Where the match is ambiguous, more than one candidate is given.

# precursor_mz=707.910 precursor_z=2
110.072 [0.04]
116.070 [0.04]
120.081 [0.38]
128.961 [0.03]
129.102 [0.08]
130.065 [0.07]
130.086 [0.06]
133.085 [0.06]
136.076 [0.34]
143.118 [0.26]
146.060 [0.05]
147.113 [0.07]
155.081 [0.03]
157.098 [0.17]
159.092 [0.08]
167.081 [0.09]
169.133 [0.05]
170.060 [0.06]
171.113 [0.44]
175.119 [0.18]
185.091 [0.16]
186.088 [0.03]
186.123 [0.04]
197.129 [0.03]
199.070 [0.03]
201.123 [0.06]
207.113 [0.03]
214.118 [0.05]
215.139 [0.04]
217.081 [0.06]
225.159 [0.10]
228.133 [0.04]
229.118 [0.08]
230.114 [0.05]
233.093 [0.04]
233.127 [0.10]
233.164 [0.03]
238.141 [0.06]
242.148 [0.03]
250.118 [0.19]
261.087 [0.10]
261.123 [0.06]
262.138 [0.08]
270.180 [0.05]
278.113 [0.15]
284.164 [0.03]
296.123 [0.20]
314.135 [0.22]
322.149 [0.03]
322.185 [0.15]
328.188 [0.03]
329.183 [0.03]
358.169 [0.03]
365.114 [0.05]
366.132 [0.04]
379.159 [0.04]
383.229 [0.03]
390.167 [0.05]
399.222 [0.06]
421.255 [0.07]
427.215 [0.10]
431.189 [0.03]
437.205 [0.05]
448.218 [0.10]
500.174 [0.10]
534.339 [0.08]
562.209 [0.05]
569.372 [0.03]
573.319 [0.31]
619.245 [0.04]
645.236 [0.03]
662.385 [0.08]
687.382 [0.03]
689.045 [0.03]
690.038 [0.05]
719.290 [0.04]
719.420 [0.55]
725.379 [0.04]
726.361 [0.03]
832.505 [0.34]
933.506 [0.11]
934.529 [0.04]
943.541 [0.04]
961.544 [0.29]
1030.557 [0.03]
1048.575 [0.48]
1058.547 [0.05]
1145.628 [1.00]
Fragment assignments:
1145.628,y(10)
719.420,y(6)
1048.575,y(9)
171.113,b(2)
120.081,immonium F
832.505,y(7)
573.319,y(10)++
961.544,y(8)
143.118,a(2)
314.135,internal-PSE
296.123,internal-PSE-H2O
175.119,y(1)
157.098,internal-PS-CO
185.091,internal-PS
322.185,y(2)
427.215,internal-PSEL
167.081,internal-PS-H2O
534.339,y(4)
421.255,y(3)
217.081,internal-SE
169.133,internal-VP-CO
270.180,b(3)
943.541,y(8)-H2O
242.148,internal-QL
186.088,internal-GQ
199.070,internal-SE-H2O
1030.557,y(9)-H2O
197.129,internal-VP
Peptide candidates:
* GLVPSELGQLVFR (0.99)
Mods: none
Molecular formula: C65H107N17O18
Intensity explained: 61%
Cleavages seen: 10 of 12
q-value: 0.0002
Precursor neutral mass: 1413.805 Da
Order not shown by the fragments: G1-L2, G8-Q9

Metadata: Peptides were generated by digestion with trypsin. Run on Q Exactive, fragmented with HCD.